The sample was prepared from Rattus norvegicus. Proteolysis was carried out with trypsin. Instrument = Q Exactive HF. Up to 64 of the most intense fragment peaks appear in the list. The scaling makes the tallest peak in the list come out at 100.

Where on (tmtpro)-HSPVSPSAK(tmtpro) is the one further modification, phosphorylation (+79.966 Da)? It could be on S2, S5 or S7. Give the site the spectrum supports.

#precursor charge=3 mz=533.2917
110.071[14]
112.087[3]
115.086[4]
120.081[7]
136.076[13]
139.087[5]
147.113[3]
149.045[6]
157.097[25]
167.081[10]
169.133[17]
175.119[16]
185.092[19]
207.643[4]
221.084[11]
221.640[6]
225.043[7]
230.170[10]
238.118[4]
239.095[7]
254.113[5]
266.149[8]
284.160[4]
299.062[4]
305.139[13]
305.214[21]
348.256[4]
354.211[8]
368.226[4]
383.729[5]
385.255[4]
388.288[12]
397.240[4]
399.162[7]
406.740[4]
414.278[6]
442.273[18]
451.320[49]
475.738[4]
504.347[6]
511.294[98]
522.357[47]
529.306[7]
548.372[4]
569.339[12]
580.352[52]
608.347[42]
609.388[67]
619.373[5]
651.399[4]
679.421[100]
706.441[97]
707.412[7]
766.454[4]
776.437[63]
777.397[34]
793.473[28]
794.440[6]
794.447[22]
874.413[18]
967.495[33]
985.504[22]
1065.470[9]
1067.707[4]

Checked against b2^2+ at 305.139, y5^2+ at 397.240 and y5 at 793.473: S2 fits, no fit for S5. A modification at S2 accounts for y3 at 609.388, y4 at 706.441 and y5 at 793.473, whereas one at S7 does not. The modification resides on S2; written in full, (tmtpro)-HS(ph)PVSPSAK(tmtpro).

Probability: 0.99
What each peak is: 511.294 b2-H3PO4, 706.441 y4, 609.388 y3, 451.320 y1, 522.357 y2, 608.347 b3-H3PO4, 793.473 y5, 157.097 int(SP-CO), 794.447 b5-H3PO4, 305.214 tag ion, 185.092 int(SP), 442.273 b1, 874.413 b5-H2O, 110.071 immonium H, 305.139 b2^2+, 167.081 int(SP-H2O), 266.149 int(PVS-H2O), 354.211 b4-H3PO4^2+, 707.412 b4-H3PO4, 504.347 y2-H2O, 221.640 b1^2+, 414.278 a1, 284.160 int(PVS), 397.240 y5^2+